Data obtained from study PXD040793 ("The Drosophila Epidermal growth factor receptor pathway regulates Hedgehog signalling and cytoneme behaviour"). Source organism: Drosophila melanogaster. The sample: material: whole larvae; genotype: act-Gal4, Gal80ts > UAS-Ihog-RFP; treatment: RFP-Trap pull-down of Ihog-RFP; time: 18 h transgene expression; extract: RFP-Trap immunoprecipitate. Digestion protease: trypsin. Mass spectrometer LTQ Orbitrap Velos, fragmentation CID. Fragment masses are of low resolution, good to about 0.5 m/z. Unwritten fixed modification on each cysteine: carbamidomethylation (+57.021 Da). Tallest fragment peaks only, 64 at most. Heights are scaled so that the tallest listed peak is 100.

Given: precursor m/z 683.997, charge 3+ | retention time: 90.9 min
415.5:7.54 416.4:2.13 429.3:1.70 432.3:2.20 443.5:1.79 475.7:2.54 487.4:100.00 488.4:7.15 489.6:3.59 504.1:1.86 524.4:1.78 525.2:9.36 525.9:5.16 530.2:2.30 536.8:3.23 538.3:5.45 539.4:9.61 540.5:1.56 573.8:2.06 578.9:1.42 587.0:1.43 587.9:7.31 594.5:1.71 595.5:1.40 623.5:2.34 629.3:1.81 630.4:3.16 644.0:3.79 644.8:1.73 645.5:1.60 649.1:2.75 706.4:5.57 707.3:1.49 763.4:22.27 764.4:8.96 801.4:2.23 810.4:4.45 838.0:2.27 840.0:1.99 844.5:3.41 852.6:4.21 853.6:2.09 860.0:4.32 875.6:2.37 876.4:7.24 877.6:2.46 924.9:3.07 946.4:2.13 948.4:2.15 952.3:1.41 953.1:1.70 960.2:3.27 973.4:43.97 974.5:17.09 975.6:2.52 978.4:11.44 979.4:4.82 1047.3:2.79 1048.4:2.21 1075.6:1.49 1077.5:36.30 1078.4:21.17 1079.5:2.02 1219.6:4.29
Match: MAELRDDFVPLGNCSPTK
P(correct): 99%
Runners-up: n/a
Modifications: only the fixed ones
Bonds covered: 8 of 17
Protein's organism: Drosophila melanogaster
Observed mass: 2048.969 Da
Order taken from the database: M1-E3, L4-D7, N13-C14, S15-K18
Fragment matches: 432.3 is y4, 706.4 is y6, 763.4 is y7, 876.4 is y8, 973.4 is y9, 487.4 is y9²⁺, 536.8 is y10²⁺, 1219.6 is y11, 860.0 is y15²⁺, 978.4 is b8, 1077.5 is b9, 539.4 is b9²⁺, 587.9 is b10²⁺, 707.3 is y6 13C, 764.4 is y7 13C, 877.6 is y8 13C, 974.5 is y9 13C, 979.4 is b8 13C, 1078.4 is b9 13C